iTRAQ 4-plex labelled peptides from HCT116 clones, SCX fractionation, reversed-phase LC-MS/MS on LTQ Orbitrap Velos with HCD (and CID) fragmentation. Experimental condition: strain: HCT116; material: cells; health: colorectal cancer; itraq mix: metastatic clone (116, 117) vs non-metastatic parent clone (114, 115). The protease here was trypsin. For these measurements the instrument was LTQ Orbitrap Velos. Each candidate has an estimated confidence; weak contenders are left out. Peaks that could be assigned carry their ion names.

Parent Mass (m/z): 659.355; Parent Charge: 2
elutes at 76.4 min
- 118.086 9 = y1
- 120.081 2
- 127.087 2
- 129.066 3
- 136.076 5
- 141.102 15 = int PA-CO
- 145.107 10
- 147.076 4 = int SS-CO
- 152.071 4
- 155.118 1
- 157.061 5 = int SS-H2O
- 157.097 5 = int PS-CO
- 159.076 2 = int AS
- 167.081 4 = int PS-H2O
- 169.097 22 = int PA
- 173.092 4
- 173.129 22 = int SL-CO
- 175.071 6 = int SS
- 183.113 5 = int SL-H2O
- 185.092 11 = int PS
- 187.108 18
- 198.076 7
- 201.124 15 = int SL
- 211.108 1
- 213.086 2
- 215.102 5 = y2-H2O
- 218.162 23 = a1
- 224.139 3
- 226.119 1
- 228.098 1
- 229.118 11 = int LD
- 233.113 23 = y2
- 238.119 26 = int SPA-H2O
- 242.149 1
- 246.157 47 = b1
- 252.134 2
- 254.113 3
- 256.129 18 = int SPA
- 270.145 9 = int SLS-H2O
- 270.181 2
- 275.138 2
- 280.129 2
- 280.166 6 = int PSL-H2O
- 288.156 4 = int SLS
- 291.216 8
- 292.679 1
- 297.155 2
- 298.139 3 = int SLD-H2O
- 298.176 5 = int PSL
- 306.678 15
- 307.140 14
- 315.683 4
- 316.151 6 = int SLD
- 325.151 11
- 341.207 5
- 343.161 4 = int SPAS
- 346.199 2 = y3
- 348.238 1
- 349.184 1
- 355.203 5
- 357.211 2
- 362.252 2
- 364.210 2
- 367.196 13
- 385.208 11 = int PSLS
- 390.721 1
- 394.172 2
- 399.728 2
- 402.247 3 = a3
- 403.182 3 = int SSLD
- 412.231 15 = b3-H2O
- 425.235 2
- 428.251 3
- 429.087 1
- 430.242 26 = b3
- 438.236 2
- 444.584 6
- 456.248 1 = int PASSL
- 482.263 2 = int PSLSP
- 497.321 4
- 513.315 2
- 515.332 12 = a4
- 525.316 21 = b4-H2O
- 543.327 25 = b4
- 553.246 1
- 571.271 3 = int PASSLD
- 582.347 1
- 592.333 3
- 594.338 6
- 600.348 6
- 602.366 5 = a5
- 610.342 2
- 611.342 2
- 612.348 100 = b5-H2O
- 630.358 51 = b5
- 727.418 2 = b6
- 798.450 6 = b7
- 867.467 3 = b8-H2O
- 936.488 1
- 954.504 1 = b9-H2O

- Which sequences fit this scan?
  (+144.10)-TPSLSPASSLDV
Confidence: secure

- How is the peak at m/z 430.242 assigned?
  m/z 430.242 = b3; the first 3 residues (TPS), charge 1+.

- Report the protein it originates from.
  Echinoderm microtubule-associated protein-like 3 (EML3, Q32P44), residues 885 to 896.

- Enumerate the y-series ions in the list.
  y1, y2 and y3.